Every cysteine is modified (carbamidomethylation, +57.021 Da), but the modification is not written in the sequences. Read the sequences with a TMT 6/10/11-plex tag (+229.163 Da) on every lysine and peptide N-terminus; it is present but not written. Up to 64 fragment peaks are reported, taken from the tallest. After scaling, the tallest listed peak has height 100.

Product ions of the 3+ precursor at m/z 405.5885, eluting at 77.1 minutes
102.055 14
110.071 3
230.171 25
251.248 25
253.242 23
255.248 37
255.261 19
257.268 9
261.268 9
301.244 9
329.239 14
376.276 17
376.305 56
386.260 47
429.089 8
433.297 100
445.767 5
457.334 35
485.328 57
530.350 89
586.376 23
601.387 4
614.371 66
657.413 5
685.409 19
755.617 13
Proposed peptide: VGVEAPGK 99%
Modified residues: only the fixed ones | Elemental formula: C49[13C]8H97N11[15N]2O15 | Backbone bonds with an ion: 7 of 7 | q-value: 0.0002 | Residues whose order the peaks leave open: none
Peak annotations: {"433.297": "y2", "530.350": "y3", "614.371": "b4", "485.328": "b3", "386.260": "b2", "457.334": "a3", "230.171": "cleaved tag", "586.376": "a4", "685.409": "b5", "376.276": "y1", "329.239": "b1", "102.055": "E immonium", "301.244": "a1", "657.413": "a5", "601.387": "y4"}

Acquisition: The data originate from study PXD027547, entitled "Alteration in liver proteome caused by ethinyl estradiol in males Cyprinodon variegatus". organism=Cyprinodon variegatus. The sample: run type: fraction series; material: liver; sex: male; TMT mix: 5 ethinyl estradiol 100 ng/L pools and 5 solvent control (DMSO) pools; time: 7 days exposure. Protein cleavage by trypsin. Spectra from LTQ Orbitrap Elite.